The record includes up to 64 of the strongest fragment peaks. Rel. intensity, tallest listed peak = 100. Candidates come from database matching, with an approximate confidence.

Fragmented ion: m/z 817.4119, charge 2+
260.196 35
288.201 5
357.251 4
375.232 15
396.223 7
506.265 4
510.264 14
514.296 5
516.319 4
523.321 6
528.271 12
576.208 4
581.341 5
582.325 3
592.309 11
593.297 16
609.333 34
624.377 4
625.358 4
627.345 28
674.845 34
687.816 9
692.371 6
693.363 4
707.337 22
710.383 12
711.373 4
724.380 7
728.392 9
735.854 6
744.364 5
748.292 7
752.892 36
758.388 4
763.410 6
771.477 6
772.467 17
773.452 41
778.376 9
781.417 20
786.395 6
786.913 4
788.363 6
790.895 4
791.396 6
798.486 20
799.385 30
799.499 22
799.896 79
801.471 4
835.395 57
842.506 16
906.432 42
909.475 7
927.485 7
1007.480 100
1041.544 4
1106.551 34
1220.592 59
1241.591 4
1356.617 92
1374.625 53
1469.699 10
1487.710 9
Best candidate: EGVKNVTAGANSMDIK (99%)
Modified residues: none; Error: -3.0 ppm; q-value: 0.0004; Order not fixed by the main ion series: M13-D14
Annotated peaks:
260.196 → y2+
396.223 → b4-H2O+
506.265 → y4+
510.264 → b5-H2O+
528.271 → b5+
593.297 → y5+
609.333 → b6-H2O+
627.345 → b6+
674.845 → y13++
687.816 → b14++
707.337 → y6+
710.383 → b7-H2O+
711.373 → b7-NH3+
724.380 → y14++
728.392 → b7+
735.854 → b15-NH3++
744.364 → b15++
752.892 → y15++
778.376 → y7+
781.417 → b8-H2O+
835.395 → y8+
906.432 → y9+
909.475 → b10-H2O+
927.485 → b10+
1007.480 → y10+
1106.551 → y11+
1220.592 → y12+
1241.591 → b13-H2O+
1356.617 → b14-H2O+
1374.625 → b14+
1469.699 → b15-H2O+
1487.710 → b15+

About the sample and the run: The protein sample was treated with trypsin for digestion. Spectra were recorded on LTQ Orbitrap Velos using CID fragmentation.